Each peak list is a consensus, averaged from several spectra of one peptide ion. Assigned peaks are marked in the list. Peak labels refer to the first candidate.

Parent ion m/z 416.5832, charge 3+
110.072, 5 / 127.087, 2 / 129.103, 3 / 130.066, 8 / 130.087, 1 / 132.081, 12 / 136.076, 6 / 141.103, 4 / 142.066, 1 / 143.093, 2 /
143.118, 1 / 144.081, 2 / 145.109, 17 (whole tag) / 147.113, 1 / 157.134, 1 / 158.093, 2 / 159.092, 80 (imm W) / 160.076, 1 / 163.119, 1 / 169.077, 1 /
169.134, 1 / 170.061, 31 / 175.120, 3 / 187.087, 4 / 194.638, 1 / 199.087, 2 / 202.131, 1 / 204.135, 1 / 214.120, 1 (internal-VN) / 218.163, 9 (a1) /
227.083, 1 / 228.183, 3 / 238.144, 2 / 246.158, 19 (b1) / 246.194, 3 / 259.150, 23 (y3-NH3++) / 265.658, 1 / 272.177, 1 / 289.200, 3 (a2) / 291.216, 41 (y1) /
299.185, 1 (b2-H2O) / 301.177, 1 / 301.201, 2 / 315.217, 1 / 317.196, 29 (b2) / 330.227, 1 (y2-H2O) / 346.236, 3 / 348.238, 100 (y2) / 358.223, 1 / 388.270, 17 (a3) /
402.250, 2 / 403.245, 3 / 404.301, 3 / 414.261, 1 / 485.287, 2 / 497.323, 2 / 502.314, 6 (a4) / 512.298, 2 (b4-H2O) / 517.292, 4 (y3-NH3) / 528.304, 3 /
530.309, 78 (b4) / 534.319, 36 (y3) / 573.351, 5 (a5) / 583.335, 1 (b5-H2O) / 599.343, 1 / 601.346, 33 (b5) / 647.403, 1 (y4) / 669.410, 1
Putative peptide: [iTRAQ4plex]-TAVNALWGK[iTRAQ4plex]
Estimated probability: 0.99
Other possibilities: -
Formula: C52[13C]6H94N14[15N]2O14
Calculated mass: 1246.7277 Da
Matched intensity: 78%
Order taken from the database: V3-N4

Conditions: Organism(s): Plasmodium falciparum. Precursors were fragmented using HCD.